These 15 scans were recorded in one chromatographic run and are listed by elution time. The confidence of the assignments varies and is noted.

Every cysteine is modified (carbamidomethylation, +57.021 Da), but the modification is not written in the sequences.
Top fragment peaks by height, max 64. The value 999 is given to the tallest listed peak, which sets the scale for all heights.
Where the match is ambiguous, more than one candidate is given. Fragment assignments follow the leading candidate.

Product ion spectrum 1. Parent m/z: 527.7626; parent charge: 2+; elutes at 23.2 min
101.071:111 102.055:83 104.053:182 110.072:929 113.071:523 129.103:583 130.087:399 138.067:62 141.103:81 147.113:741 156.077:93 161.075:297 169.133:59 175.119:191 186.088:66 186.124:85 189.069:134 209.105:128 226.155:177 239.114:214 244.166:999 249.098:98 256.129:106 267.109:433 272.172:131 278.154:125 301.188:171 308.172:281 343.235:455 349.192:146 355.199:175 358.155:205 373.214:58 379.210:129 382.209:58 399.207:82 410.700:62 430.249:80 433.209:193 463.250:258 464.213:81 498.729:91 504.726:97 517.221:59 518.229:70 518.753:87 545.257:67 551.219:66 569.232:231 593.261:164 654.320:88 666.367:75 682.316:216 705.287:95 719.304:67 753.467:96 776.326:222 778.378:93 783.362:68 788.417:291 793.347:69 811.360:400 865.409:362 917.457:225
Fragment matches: {"101.071": "imm. Q", "102.055": "imm. E", "110.072": "imm. H", "129.103": "y(1)-H2O", "130.087": "y(1)-NH3", "147.113": "y(1)", "226.155": "y(2)-H2O", "239.114": "a(2)", "244.166": "y(2)", "249.098": "b(2)-H2O", "267.109": "b(2)", "355.199": "y(3)-H2O", "518.753": "precursor-H2O(2+)", "551.219": "b(5)-H2O", "569.232": "b(5)", "654.320": "a(6)", "682.316": "b(6)", "783.362": "a(7)", "788.417": "y(7)", "793.347": "b(7)-H2O", "811.360": "b(7)", "917.457": "y(8)"}
Putative peptide: HESSQIEPK
Conf.: very strong
Calculated mass: 1053.5091 Da
Precursor error: +1.5 ppm
Precursor neutral mass: 1053.511 Da

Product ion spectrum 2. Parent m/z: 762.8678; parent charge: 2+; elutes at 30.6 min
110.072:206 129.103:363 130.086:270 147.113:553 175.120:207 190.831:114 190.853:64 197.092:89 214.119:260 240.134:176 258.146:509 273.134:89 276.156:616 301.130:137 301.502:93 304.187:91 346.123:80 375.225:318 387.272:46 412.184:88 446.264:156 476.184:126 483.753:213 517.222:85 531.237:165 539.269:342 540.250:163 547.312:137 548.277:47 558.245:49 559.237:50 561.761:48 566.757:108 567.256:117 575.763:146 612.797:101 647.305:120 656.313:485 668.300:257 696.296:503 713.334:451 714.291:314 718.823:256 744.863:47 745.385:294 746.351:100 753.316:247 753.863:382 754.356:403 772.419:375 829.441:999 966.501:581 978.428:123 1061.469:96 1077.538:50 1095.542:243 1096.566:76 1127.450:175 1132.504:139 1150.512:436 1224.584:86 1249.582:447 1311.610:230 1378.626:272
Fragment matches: {"110.072": "imm. H", "129.103": "y(1)-H2O", "130.086": "y(1)-NH3", "147.113": "y(1)", "197.092": "b(2)-NH3", "214.119": "b(2)", "258.146": "y(2)-H2O", "276.156": "y(2)", "346.123": "int(SEE)", "375.225": "y(3)", "412.184": "b(4)-H2O", "446.264": "y(4)", "483.753": "y(9)(2+)", "531.237": "b(10)-H2O(2+)", "539.269": "y(10)-H2O(2+)", "547.312": "y(5)", "548.277": "y(10)(2+)", "559.237": "b(5)", "566.757": "b(11)-H2O(2+)", "567.256": "b(11)-H2O(2+) 13C", "575.763": "b(11)(2+)", "612.797": "y(11)(2+)", "647.305": "y(12)-H2O(2+)", "656.313": "y(12)(2+)", "668.300": "a(6)", "696.296": "b(6)", "713.334": "y(13)(2+)", "753.316": "b(7)", "753.863": "precursor-H2O(2+)", "754.356": "precursor-NH3(2+)", "772.419": "y(7)", "829.441": "y(8)", "966.501": "y(9)", "978.428": "b(9)", "1061.469": "b(10)-H2O", "1077.538": "y(10)-H2O", "1095.542": "y(10)", "1132.504": "b(11)-H2O", "1150.512": "b(11)", "1224.584": "y(11)", "1249.582": "b(12)", "1311.610": "y(12)", "1378.626": "b(13)"}
Putative peptide: VNSEEHGPQTAVEK
Conf.: very strong
Calculated mass: 1523.7216 Da
Precursor error: -0.4 ppm
Precursor neutral mass: 1523.721 Da

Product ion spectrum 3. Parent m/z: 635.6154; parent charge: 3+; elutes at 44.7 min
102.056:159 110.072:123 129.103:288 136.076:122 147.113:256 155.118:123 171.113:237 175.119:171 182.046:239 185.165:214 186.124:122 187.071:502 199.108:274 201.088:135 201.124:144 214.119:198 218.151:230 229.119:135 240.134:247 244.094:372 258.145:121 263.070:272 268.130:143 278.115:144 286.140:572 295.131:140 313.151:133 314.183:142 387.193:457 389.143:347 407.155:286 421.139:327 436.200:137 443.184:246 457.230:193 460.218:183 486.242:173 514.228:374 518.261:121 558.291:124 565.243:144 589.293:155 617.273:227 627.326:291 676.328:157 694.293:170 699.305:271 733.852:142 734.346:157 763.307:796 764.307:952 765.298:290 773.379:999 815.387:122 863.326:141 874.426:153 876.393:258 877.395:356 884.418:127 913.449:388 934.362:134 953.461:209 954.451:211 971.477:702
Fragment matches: {"102.056": "imm. E", "129.103": "y(1)-H2O", "147.113": "y(1)", "258.145": "y(2)-H2O", "263.070": "b(2)", "286.140": "y(6)-H2O(2+)", "313.151": "int(GTPG)", "387.193": "y(8)(2+)", "421.139": "b(4)", "486.242": "y(10)(2+)", "514.228": "int(PGSSNA)", "518.261": "y(5)", "589.293": "y(6)", "676.328": "y(7)", "733.852": "y(16)-H2O(2+)", "734.346": "y(16)-NH3(2+)", "773.379": "y(8)", "863.326": "b(9)", "874.426": "y(9)", "934.362": "b(10)", "953.461": "y(10)-H2O", "954.451": "y(10)-NH3", "971.477": "y(10)"}
Putative peptide: DM(+15.99)GTPGSSNAPTPSAGNAEK
Conf.: very strong
Calculated mass: 1903.8218 Da
Precursor error: +1.4 ppm
Precursor neutral mass: 1903.824 Da

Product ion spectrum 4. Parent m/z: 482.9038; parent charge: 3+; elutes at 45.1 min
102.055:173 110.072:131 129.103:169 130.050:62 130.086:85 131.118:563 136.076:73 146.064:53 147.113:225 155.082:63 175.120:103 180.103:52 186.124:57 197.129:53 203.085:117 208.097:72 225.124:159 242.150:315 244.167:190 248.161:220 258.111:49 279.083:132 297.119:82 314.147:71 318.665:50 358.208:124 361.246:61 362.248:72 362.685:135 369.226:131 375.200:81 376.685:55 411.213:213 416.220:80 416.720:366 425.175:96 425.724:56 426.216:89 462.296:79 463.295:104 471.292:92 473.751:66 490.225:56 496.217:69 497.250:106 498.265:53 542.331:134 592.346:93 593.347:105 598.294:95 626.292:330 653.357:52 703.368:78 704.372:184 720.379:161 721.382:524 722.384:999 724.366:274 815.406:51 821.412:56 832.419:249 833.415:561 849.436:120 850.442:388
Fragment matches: {"102.055": "imm. E", "175.120": "y(1)", "362.685": "y(6)(2+)", "369.226": "y(3)", "411.213": "y(7)(2+)", "426.216": "b(4)", "497.250": "b(5)", "498.265": "y(4)", "598.294": "a(6)", "626.292": "b(6)", "724.366": "y(6)", "821.412": "y(7)"}
Putative peptide: GRPDAEPPEEPPR
Conf.: strong
Calculated mass: 1445.6899 Da
Precursor error: -0.2 ppm
Precursor neutral mass: 1445.690 Da

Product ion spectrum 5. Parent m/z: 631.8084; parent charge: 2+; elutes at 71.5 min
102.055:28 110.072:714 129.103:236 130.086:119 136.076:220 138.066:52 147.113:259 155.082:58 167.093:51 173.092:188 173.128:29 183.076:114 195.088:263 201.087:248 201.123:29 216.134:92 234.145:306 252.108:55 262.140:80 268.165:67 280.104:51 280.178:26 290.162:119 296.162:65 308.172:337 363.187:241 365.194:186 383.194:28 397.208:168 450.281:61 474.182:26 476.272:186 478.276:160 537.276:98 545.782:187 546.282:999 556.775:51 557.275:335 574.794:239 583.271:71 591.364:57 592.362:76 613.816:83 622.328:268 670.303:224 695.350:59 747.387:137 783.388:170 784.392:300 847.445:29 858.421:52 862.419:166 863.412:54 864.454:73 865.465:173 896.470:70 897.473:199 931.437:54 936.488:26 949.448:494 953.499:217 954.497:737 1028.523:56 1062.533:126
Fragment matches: {"102.055": "a(1)", "129.103": "y(1)-H2O", "130.086": "y(1)-NH3", "147.113": "y(1)", "173.092": "a(2)", "183.076": "b(2)-H2O", "201.087": "b(2)", "262.140": "y(2)", "296.162": "b(3)-H2O", "308.172": "y(6)-NH3(2+)", "363.187": "y(3)", "365.194": "y(7)-H2O(2+)", "383.194": "b(4)-H2O", "476.272": "y(4)", "747.387": "y(7)", "862.419": "y(8)", "931.437": "y(9)-H2O", "949.448": "y(9)", "1062.533": "y(10)"}
Putative peptide: EALSDDGVITDK
Conf.: very strong
Calculated mass: 1261.6038 Da
Precursor error: -1.2 ppm
Precursor neutral mass: 1261.602 Da

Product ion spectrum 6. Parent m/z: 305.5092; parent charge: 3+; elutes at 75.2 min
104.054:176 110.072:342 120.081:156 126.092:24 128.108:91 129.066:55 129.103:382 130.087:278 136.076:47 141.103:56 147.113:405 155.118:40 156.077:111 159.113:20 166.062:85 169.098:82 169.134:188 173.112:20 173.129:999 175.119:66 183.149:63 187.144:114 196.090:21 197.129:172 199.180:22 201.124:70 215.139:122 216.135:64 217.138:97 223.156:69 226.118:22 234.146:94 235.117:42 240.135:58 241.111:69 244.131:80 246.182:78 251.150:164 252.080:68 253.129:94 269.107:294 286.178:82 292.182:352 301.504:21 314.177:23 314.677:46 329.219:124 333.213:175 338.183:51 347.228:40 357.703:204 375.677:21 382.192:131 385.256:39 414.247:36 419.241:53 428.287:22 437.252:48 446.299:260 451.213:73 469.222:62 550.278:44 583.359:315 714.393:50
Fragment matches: {"104.054": "imm. M", "110.072": "imm. H", "129.103": "y(1)-H2O", "130.087": "y(1)-NH3", "147.113": "y(1)", "173.129": "a(2)", "201.124": "b(2)", "215.139": "y(4)-NH3(2+)", "223.156": "int(HL-CO)", "235.117": "b(4)(2+)", "241.111": "int(MH-CO)", "246.182": "y(2)", "251.150": "int(HL)", "269.107": "int(MH)", "292.182": "y(5)(2+)", "333.213": "y(3)", "338.183": "int(HLS)", "357.703": "y(6)(2+)", "382.192": "int(LMH)", "414.247": "y(7)(2+)", "428.287": "y(4)-H2O", "437.252": "int(HLSV)", "446.299": "y(4)", "451.213": "b(4)-H2O", "469.222": "b(4)", "583.359": "y(5)", "714.393": "y(6)"}
Putative peptide: SLMHLSVK
Conf.: very strong
Calculated mass: 913.5055 Da
Precursor error: +0.3 ppm
Precursor neutral mass: 913.506 Da

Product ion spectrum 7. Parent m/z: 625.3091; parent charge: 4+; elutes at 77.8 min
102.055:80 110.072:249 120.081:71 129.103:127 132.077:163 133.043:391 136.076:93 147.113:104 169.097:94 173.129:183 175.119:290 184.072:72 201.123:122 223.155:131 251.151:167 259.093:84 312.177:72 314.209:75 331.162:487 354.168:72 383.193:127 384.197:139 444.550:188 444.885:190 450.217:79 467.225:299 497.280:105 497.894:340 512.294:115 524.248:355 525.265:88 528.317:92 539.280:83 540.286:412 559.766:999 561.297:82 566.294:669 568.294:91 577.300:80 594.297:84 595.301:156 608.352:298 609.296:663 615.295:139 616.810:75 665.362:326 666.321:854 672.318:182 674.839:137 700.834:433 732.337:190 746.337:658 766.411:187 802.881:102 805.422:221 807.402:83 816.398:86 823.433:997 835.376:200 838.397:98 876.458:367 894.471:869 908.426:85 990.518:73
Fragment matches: {"102.055": "imm. E", "110.072": "imm. H", "133.043": "imm. C(cam)", "136.076": "imm. Y", "173.129": "int(TV-CO)", "175.119": "y(1)", "201.123": "int(TV)", "223.155": "a(2)", "251.151": "b(2)", "444.550": "b(11)(3+)", "444.885": "b(11)(3+) 13C", "467.225": "y(3)", "497.894": "b(12)(3+)", "524.248": "b(8)(2+)", "525.265": "b(4)", "559.766": "b(9)(2+)", "566.294": "y(4)", "609.296": "b(10)(2+)", "665.362": "y(5)", "666.321": "b(11)(2+)", "746.337": "b(12)(2+)", "766.411": "y(6)", "802.881": "b(13)(2+)", "805.422": "y(7)-H2O", "823.433": "y(7)", "838.397": "b(14)(2+)", "876.458": "y(8)-H2O", "894.471": "y(8)", "908.426": "b(16)-H2O(2+)", "990.518": "y(9)-NH3"}
Putative peptide: HIHHHQEQAVNCLAGTVVYER
Conf.: very strong
Calculated mass: 2497.2033 Da
Precursor error: +1.6 ppm
Precursor neutral mass: 2497.207 Da

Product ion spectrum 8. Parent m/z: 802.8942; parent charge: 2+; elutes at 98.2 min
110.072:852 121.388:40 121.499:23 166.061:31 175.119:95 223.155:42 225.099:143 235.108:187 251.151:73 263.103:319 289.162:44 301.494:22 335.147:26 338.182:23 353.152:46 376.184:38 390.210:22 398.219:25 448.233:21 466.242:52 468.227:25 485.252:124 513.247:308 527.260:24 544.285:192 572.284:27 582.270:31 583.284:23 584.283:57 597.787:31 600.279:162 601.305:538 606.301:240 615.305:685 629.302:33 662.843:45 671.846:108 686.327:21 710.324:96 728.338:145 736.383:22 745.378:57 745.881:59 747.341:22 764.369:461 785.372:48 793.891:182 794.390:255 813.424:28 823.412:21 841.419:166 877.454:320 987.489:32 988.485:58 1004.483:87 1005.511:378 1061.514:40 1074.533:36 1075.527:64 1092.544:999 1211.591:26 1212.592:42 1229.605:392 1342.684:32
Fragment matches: {"110.072": "imm. H", "175.119": "y(1)", "223.155": "int(IH-CO)", "225.099": "int(HS)", "235.108": "a(2)", "251.151": "int(IH)", "263.103": "b(2)", "289.162": "y(2)", "338.182": "int(IHS)", "376.184": "b(3)", "390.210": "y(3)", "398.219": "int(FIH)", "466.242": "int(IHSQ)", "485.252": "a(4)", "513.247": "b(4)", "527.260": "y(5)-NH3", "544.285": "y(5)", "572.284": "a(5)", "582.270": "b(5)-H2O", "584.283": "y(6)-NH3", "600.279": "b(5)", "601.305": "y(6)", "606.301": "y(11)-H2O(2+)", "615.305": "y(11)(2+)", "662.843": "y(12)-H2O(2+)", "671.846": "y(12)(2+)", "710.324": "b(6)-H2O", "728.338": "b(6)", "736.383": "y(13)-H2O(2+)", "745.378": "y(13)(2+)", "745.881": "y(13)(2+) 13C", "747.341": "y(7)-NH3", "764.369": "y(7)", "793.891": "precursor-H2O(2+)", "794.390": "precursor-NH3(2+)", "813.424": "a(7)", "823.412": "b(7)-H2O", "841.419": "b(7)", "877.454": "y(8)", "988.485": "y(9)-NH3", "1004.483": "b(8)", "1005.511": "y(9)", "1061.514": "b(9)", "1074.533": "y(10)-H2O", "1075.527": "y(10)-NH3", "1092.544": "y(10)", "1211.591": "y(11)-H2O", "1229.605": "y(11)", "1342.684": "y(12)"}
Putative peptide: DFIHSQLYGPGTNR
Conf.: very strong
Calculated mass: 1603.7743 Da
Precursor error: -0.3 ppm
Precursor neutral mass: 1603.774 Da

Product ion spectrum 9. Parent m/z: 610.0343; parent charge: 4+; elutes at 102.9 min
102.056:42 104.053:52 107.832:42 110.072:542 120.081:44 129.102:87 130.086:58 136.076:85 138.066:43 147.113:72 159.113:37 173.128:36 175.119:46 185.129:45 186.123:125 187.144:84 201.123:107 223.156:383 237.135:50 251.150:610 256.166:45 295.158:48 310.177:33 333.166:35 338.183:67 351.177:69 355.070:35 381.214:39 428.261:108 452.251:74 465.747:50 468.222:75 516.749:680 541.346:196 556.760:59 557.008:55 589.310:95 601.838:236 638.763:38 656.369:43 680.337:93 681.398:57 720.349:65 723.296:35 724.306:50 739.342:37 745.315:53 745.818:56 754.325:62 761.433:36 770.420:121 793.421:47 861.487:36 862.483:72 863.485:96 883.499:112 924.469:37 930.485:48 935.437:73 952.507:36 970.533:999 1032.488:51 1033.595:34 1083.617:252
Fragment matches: {"102.056": "imm. E", "104.053": "imm. M", "110.072": "imm. H", "129.102": "y(1)-H2O", "130.086": "y(1)-NH3", "136.076": "imm. Y", "147.113": "y(1)", "186.123": "a(2)", "295.158": "y(5)(2+)", "310.177": "y(2)", "333.166": "b(3)-H2O", "351.177": "b(3)", "381.214": "y(3)", "452.251": "y(4)", "465.747": "y(8)(2+)", "556.760": "y(19)(4+)", "557.008": "y(19)(4+) 13C", "589.310": "y(5)", "720.349": "y(6)", "745.315": "b(13)-H2O(2+)", "745.818": "b(13)-NH3(2+)", "754.325": "b(13)(2+)", "930.485": "y(8)"}
Putative peptide: NVHVNCLDEHGMTPLMHAAYK
Conf.: strong
Calculated mass: 2436.1137 Da
Precursor error: -2.3 ppm
Precursor neutral mass: 2436.108 Da
Probable second peptide in the scan: HLSINDLPVGR, charge 2, m/z 610.84; its peaks: y(1) 175.119, b(2) 251.150, b(3) 338.183, y(4) 428.261, y(5) 541.346, y(6) 656.369, b(6) 680.337, y(7) 770.420, b(7) 793.421, y(8) 883.499, y(9) 970.533, y(10) 1083.617

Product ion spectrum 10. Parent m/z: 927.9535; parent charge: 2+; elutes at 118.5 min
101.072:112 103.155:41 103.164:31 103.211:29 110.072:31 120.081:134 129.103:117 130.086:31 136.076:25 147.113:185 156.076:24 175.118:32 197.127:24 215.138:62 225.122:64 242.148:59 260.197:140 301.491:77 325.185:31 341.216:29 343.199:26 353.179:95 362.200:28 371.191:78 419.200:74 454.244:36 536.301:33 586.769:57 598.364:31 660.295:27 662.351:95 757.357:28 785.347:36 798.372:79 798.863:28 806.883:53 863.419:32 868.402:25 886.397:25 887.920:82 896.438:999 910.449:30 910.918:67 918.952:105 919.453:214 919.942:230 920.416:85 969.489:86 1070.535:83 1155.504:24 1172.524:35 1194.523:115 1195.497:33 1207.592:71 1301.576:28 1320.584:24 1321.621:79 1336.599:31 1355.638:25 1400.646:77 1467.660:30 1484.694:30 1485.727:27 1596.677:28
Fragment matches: {"110.072": "imm. H", "120.081": "imm. F", "130.086": "y(1)-NH3", "136.076": "imm. Y", "147.113": "y(1)", "215.138": "a(2)", "225.122": "b(2)-H2O", "260.197": "y(2)", "343.199": "a(3)", "353.179": "b(3)-H2O", "371.191": "b(3)", "536.301": "y(4)", "586.769": "b(10)(2+)", "660.295": "b(11)(2+)", "757.357": "a(6)", "785.347": "b(6)", "798.372": "y(13)-NH3(2+)", "806.883": "y(13)(2+)", "863.419": "y(14)(2+)", "868.402": "b(7)-H2O", "886.397": "b(7)", "918.952": "precursor-H2O(2+)", "919.453": "precursor-NH3(2+)", "969.489": "y(8)", "1070.535": "y(9)", "1155.504": "b(10)-NH3", "1172.524": "b(10)", "1207.592": "y(10)", "1301.576": "b(11)-H2O", "1321.621": "y(11)", "1467.660": "y(12)-NH3", "1484.694": "y(12)"}
Putative peptide: ELQYNHTGTQFFEIK
Conf.: very strong
Calculated mass: 1853.8948 Da
Precursor error: -1.3 ppm
Precursor neutral mass: 1853.892 Da

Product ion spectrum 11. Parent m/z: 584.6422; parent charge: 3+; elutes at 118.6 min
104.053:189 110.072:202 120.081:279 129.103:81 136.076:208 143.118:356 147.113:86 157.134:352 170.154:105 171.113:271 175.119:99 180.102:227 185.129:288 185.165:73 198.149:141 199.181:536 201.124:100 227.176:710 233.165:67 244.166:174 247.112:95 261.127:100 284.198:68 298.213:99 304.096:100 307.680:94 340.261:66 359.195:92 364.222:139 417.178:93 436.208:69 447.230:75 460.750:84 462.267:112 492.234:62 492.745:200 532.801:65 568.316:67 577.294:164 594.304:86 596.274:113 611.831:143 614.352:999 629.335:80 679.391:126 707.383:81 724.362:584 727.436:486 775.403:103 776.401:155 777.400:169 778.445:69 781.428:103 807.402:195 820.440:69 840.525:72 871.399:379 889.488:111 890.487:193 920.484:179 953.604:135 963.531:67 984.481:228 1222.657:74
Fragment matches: {"104.053": "imm. M", "110.072": "imm. H", "129.103": "y(1)-H2O", "143.118": "a(2)", "147.113": "y(1)", "171.113": "b(2)", "244.166": "y(2)", "417.178": "b(4)", "532.801": "y(10)(2+)", "568.316": "y(11)(2+)", "611.831": "y(12)(2+)", "679.391": "y(6)", "963.531": "y(9)", "1222.657": "y(12)"}
Putative peptide: LGMDISATNAVHIANPK
Conf.: very strong
Calculated mass: 1750.9036 Da
Precursor error: +0.7 ppm
Precursor neutral mass: 1750.905 Da

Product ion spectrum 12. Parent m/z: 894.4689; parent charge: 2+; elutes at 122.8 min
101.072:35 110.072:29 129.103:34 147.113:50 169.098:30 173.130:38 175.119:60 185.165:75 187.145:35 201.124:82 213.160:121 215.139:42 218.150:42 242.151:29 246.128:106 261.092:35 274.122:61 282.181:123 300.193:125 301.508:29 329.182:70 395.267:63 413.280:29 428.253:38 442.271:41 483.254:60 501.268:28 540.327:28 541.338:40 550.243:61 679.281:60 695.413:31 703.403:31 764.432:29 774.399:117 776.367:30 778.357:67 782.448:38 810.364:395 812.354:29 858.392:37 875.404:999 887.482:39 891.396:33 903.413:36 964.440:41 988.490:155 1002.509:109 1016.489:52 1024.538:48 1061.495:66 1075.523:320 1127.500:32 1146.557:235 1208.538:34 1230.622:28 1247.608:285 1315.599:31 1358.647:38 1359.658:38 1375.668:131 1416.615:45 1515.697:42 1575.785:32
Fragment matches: {"101.072": "imm. Q", "173.130": "int(LS-CO)", "175.119": "y(1)", "185.165": "a(2)", "201.124": "int(LS)", "213.160": "b(2)", "242.151": "int(LQ)", "282.181": "b(3)-H2O", "300.193": "b(3)", "329.182": "int(SLQ)", "395.267": "b(4)-H2O", "413.280": "b(4)", "442.271": "int(LSLQ)", "541.338": "b(5)", "550.243": "y(4)", "679.281": "y(5)", "695.413": "b(7)-H2O", "778.357": "y(6)", "782.448": "b(8)-H2O", "875.404": "y(7)", "988.490": "y(8)", "1075.523": "y(9)", "1146.557": "y(10)", "1247.608": "y(11)", "1358.647": "y(12)-NH3", "1359.658": "y(12)-NH3 13C", "1375.668": "y(12)", "1575.785": "y(14)"}
Putative peptide: VLSLQTASIPVECSQR
Conf.: very strong
Calculated mass: 1786.9247 Da
Precursor error: -0.8 ppm
Precursor neutral mass: 1786.923 Da

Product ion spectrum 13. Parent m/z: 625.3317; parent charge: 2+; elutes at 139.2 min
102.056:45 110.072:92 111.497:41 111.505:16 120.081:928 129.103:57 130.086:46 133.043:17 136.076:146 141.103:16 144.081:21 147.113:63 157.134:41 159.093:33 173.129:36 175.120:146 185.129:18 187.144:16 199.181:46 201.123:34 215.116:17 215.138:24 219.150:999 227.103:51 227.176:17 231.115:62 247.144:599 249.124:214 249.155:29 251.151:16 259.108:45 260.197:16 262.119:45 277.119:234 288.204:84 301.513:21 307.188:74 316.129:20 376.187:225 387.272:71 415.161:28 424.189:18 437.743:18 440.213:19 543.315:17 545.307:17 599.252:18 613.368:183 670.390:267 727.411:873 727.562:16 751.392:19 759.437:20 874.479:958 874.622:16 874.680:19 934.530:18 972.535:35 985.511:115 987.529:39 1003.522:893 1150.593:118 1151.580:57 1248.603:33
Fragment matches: {"102.056": "imm. E", "120.081": "imm. F", "175.120": "y(1)", "219.150": "a(2)", "227.103": "int(PE)", "247.144": "b(2)", "249.124": "int(FE-CO)", "259.108": "int(FE-H2O)", "262.119": "int(FGG)", "277.119": "int(FE)", "288.204": "y(2)", "307.188": "y(5)(2+)", "376.187": "b(3)", "387.272": "y(3)", "424.189": "int(FEF)", "437.743": "y(8)(2+)", "613.368": "y(5)", "670.390": "y(6)", "727.411": "y(7)", "874.479": "y(8)", "985.511": "y(9)-H2O", "1003.522": "y(9)", "1150.593": "y(10)"}
Putative peptide: VFEFGGPEVLR
Conf.: very strong
Calculated mass: 1248.6503 Da
Precursor error: -1.1 ppm
Precursor neutral mass: 1248.649 Da

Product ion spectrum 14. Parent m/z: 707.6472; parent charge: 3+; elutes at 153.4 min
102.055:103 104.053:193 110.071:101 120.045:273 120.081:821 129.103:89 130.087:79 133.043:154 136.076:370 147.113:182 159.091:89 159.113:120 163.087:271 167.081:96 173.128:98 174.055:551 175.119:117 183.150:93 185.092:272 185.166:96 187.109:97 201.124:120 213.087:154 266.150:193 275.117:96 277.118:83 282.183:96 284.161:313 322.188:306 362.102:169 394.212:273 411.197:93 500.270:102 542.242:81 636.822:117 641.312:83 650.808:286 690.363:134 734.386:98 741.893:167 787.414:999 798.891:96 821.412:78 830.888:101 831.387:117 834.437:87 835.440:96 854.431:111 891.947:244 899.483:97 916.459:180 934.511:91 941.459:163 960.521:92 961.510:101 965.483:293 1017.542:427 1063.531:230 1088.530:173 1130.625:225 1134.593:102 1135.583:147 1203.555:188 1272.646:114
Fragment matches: {"102.055": "imm. E", "104.053": "imm. M", "110.071": "imm. H", "120.081": "imm. F", "159.091": "imm. W", "175.119": "y(1)", "362.102": "b(3)", "798.891": "y(12)-CH4SO(2+)", "830.888": "y(12)(2+)", "831.387": "y(12)(2+) 13C"}
Putative peptide: MDDVSLWM(+15.99)EHFQQWPR
Conf.: weak
Precursor neutral mass: 2119.920 Da

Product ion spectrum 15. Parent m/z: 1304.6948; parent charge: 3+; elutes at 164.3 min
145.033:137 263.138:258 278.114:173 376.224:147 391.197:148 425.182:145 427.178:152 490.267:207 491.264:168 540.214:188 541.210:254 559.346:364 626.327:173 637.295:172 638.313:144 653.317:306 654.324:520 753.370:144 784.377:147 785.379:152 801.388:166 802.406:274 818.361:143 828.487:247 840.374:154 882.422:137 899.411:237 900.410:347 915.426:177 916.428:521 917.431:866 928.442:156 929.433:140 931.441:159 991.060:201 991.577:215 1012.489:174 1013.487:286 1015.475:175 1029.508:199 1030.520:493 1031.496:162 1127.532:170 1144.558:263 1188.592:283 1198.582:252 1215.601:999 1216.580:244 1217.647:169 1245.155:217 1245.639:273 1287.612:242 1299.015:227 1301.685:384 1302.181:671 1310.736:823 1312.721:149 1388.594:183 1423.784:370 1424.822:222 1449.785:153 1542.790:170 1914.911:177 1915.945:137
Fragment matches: {"263.138": "b(2)", "376.224": "b(3)", "559.346": "y(5)", "784.377": "b(15)-H2O(2+)", "828.487": "y(8)", "928.442": "b(8)", "991.060": "y(19)-NH3(2+)", "1013.487": "b(19)-NH3(2+)", "1015.475": "b(9)", "1188.592": "b(22)(2+)", "1245.155": "b(23)(2+)", "1299.015": "precursor-NH3(3+)", "1301.685": "b(24)(2+)", "1302.181": "b(24)(2+) 13C", "1310.736": "y(13)", "1542.790": "b(29)(2+)", "1914.911": "b(18)"}
Putative peptide: YVLASQEHSGEIATVTIDQPVHIIPASVQPATPTTIK
Conf.: strong
Calculated mass: 3911.0680 Da
Precursor error: -1.4 ppm
Precursor neutral mass: 3911.063 Da

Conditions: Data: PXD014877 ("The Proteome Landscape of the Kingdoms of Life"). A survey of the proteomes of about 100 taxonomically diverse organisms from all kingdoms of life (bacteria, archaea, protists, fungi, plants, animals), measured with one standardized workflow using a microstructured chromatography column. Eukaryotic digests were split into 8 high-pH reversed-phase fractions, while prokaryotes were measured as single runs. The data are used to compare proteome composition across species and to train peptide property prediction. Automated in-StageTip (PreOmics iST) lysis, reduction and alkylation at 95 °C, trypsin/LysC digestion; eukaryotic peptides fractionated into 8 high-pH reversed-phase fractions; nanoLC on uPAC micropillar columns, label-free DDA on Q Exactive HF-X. Sample conditions: organism: Gallus gallus; fraction: high-pH fraction 7. The protein sample was treated with trypsin for digestion. The fragments were produced by HCD.